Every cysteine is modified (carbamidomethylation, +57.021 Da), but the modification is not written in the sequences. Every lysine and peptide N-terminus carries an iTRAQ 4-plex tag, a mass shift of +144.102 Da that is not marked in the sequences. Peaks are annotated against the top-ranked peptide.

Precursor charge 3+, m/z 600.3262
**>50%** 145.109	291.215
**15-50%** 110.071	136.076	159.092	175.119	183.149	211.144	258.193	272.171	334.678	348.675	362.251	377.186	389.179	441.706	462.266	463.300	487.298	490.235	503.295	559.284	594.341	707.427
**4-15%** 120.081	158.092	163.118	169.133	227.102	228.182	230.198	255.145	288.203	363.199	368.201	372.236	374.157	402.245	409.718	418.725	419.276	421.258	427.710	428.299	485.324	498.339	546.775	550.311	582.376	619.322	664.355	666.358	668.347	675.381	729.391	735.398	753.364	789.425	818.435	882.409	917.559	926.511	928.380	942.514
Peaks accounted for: 110.071 is immonium H | 145.109 is intact tag | 183.149 is internal PL-CO | 211.144 is internal PL | 227.102 is internal EP | 291.215 is y1 | 348.675 is b5++ | 362.251 is y2 | 377.186 is b6++ | 389.179 is b2 | 402.245 is y6-NH3++ | 441.706 is b7++ | 463.300 is y3 | 490.235 is b8++ | 546.775 is b9++ | 559.284 is b4 | 594.341 is y4 | 707.427 is y5 | 753.364 is b6 | 882.409 is b7 | 917.559 is y7
Candidate sequences:
1) EDLGHGEPLLMTAK (high)
Modifications: only the fixed ones | Elemental formula: C73[13C]6H131N19[15N]2O24S | Mass error: +1.6 ppm | Intensity explained: 49% | Cleavages seen: 11 of 13 | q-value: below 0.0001 | Source protein: Protein STPG4 (Stpg4, Q9DAG5) | Residues: 16-29 | Organism: Mus musculus | Neutral mass: 1797.957 Da

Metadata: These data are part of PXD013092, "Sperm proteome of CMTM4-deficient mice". Species sampled: Mus musculus. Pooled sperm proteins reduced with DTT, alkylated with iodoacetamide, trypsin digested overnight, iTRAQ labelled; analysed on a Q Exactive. The sample: material: sperm; itraq mix: Cmtm4 knockout and wild type. Protease: trypsin. Mass spectrometer: Q Exactive.